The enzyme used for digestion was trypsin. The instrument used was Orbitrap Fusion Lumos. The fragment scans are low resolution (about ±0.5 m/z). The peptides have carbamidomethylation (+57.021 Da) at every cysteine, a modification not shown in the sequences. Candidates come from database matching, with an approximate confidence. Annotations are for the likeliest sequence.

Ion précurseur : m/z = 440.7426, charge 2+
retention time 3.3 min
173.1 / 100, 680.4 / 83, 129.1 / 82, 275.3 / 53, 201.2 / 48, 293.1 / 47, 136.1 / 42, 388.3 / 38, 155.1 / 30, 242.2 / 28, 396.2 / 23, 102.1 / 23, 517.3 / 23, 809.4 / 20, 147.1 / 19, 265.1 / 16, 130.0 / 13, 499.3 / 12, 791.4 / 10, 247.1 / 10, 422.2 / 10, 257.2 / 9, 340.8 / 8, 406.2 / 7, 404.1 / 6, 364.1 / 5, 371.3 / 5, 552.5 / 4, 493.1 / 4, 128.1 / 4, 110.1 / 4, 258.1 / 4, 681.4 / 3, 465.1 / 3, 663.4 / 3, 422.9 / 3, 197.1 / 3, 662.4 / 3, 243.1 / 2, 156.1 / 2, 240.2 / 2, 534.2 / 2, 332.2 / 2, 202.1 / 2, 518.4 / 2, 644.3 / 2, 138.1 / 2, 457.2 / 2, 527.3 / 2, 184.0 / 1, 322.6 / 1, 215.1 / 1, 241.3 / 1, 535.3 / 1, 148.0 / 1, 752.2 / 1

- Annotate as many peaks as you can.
  m/z 129.1: y1-H2O
m/z 136.1: immonium Y
m/z 147.1: y1
m/z 173.1: a2
m/z 201.2: b2
m/z 257.2: y2-H2O
m/z 275.3: y2
m/z 340.8: y5(2+)
m/z 364.1: b3
m/z 371.3: y3-NH3
m/z 388.3: y3
m/z 396.2: y6-H2O(2+)
m/z 493.1: b4
m/z 499.3: y4-H2O
m/z 517.3: y4
m/z 518.4: y4 M+1
m/z 662.4: y5-H2O
m/z 663.4: y5-NH3
m/z 680.4: y5
m/z 681.4: y5 M+1
m/z 791.4: y6-H2O
m/z 809.4: y6

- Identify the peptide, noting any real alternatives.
  AEYEIKK
Probability correct: 99%
Other possibilities: none found

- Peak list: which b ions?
  b2, b3 and b4.